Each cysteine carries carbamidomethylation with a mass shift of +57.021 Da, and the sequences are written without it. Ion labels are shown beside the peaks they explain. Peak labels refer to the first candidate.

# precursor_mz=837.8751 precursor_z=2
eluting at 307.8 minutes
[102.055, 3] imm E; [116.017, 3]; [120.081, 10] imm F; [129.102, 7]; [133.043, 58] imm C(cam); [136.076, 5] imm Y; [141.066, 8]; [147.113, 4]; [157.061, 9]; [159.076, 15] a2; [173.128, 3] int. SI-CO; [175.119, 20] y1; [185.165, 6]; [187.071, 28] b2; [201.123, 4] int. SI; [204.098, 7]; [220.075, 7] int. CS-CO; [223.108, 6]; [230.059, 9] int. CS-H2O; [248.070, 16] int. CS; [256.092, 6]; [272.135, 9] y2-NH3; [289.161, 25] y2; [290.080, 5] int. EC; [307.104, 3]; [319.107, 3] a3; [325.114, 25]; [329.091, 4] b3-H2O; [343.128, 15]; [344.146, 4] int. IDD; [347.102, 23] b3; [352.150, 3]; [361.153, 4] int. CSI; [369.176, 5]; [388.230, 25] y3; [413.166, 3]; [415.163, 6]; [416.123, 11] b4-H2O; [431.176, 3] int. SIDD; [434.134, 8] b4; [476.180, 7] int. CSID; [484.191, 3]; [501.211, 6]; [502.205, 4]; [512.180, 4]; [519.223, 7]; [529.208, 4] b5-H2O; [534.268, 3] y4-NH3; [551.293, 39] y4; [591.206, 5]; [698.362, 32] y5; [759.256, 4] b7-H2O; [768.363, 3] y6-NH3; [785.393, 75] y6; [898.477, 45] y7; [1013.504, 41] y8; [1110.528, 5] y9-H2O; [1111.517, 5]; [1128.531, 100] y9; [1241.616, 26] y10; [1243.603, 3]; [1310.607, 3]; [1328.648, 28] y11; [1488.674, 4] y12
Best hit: GECSIDDLSFYVNR, probability 0.99
Precursor mass error: +0.1 ppm
Intensity explained: 82%
Bonds covered: 12 of 13
Precursor neutral mass: 1673.736 Da
Residues the ladder does not order: G1-E2

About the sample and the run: The sample was taken from Homo sapiens. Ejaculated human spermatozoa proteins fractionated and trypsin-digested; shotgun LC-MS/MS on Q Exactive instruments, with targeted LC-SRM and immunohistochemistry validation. Sample conditions: material: ejaculated spermatozoa. The technique used to fragment the peptides was HCD.